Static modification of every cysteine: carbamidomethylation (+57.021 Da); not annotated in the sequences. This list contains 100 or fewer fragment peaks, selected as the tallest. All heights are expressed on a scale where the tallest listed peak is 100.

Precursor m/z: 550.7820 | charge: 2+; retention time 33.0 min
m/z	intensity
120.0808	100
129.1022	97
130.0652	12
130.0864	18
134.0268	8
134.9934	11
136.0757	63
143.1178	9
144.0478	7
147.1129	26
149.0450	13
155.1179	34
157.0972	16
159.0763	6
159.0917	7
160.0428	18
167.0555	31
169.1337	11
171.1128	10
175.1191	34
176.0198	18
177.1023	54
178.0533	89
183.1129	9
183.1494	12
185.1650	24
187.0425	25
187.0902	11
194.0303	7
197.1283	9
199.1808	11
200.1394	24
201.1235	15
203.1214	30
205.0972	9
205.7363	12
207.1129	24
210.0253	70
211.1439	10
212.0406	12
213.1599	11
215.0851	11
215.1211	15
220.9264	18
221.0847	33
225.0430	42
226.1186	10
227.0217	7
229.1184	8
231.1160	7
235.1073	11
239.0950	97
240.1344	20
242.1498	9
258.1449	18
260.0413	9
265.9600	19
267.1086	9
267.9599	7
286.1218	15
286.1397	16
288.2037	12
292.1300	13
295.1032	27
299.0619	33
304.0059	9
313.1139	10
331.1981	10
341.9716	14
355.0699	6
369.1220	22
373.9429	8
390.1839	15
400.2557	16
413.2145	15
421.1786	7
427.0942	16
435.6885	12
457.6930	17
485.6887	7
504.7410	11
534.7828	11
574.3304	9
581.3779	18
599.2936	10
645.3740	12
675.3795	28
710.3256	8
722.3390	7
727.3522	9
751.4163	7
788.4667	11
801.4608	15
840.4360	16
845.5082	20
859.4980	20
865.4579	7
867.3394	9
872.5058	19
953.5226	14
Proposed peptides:
#1 M(ox)LLQWHEK [0.90]
Modifications: oxidation on M1
Elemental formula: C50H77N13O13S
Calculated mass: 1099.5485 Da
Mass error: +0.9 ppm
Bonds covered: 6 of 7
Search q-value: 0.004
Cleavage: one end was not made by the enzyme
Stretches of unproven order: H6-E7
What each peak is:
y1	147.1129
y3	413.2145
y4	599.2936
y5	727.3522
y6	840.4360
y7	953.5226
y1-H2O	129.1022
y1-NH3	130.0864
y2-H2O	258.1449
y5-NH3	710.3256
b2-CH4SO	197.1283
imm(W)	159.0917

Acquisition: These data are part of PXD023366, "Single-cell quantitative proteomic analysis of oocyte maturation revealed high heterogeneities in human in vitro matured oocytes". The sample was prepared from Homo sapiens. Recorded for this sample: material: oocyte (single cell); time: metaphase II; treatment: in vitro maturation. The enzyme used for digestion was trypsin. Mass spectrometer: Q Exactive HF. Fragmentation method: HCD.